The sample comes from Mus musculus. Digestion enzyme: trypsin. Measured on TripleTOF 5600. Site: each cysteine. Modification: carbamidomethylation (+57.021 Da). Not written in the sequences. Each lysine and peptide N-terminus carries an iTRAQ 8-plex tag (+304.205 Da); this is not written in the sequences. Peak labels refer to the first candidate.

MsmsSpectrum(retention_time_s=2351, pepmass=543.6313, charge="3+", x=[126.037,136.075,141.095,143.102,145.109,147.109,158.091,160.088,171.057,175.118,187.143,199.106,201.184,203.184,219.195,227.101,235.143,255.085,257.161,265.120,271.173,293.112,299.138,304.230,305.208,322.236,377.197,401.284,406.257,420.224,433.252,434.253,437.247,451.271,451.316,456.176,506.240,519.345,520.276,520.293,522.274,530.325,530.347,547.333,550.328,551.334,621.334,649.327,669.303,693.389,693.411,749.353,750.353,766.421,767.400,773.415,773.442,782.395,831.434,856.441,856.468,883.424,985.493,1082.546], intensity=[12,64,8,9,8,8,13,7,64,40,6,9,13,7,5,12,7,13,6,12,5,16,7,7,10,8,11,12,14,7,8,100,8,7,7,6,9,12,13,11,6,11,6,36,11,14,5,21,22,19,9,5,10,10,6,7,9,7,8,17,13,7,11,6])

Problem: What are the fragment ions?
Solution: 175.118 (y1), 401.284 (y3), 530.325 (y4), 693.389 (y5), 985.493 (y7), 1082.546 (y8), 434.253 (b1), 547.333 (b2), 158.091 (y1-NH3), 271.173 (y2-NH3), 406.257 (a1), 519.345 (a2), 199.106 (int. PE-CO), 227.101 (int. PE), 293.112 (int. EY), 456.176 (int. EYY), 136.075 (Imm-Y)

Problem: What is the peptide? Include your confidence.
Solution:
#1 ELPEYYELIR 0.99

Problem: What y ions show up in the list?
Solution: y1, y3, y4, y5, y7 and y8.

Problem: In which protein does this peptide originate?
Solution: SWI/SNF-related matrix-associated actin-dependent regulator of chromatin subfamily A member 4 (Smarca4, Q3TKT4), residues 1459 to 1468.

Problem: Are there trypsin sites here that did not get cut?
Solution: No missed cleavages.